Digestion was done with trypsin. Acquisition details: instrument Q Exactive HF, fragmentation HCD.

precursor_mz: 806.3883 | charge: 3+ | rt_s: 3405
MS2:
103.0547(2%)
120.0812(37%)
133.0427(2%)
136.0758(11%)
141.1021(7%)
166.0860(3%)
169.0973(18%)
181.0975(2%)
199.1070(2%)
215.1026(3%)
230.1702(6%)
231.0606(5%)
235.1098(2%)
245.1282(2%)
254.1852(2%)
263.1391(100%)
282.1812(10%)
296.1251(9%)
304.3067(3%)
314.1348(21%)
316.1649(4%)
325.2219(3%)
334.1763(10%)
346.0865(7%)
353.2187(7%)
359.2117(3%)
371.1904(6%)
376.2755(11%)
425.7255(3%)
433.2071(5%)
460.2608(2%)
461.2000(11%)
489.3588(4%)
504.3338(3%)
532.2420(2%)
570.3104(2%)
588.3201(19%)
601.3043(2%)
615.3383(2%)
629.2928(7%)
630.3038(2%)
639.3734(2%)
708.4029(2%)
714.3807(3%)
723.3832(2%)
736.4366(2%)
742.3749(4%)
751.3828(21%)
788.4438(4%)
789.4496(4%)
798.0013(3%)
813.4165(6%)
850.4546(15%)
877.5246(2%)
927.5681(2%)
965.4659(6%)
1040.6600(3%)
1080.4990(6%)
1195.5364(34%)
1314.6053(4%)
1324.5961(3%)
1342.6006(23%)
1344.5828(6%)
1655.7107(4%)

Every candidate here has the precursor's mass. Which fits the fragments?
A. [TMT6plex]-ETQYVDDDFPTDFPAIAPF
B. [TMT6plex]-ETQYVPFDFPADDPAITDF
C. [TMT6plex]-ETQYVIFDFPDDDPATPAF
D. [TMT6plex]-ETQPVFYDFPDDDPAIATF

A, that is, [TMT6plex]-ETQYVDDDFPTDFPAIAPF.

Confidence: near certain
Ion assignments:
mz,ion
166.0860,y1+
263.1391,y2+
334.1763,y3+
615.3383,y6+
359.2117,b1+
460.2608,b2+
588.3201,b3+
751.3828,b4+
850.4546,b5+
965.4659,b6+
1080.4990,b7+
1195.5364,b8+
1342.6006,b9+
1655.7107,b12+
245.1282,y2-H2O+
316.1649,y3-H2O+
570.3104,b3-H2O+
1324.5961,b9-H2O+
723.3832,a4+
1314.6053,a9+
141.1021,PA-CO internal
169.0973,PA internal
181.0975,PT-H2O internal
199.1070,PT internal
215.1026,VD internal
231.0606,DD internal
282.1812,PAI internal
296.1251,PTD-H2O internal
314.1348,PTD internal
346.0865,DDD internal
353.2187,PAIA internal
461.2000,DFPT internal
629.2928,PTDFPA internal
120.0812,immonium F
136.0758,immonium Y
230.1702,whole tag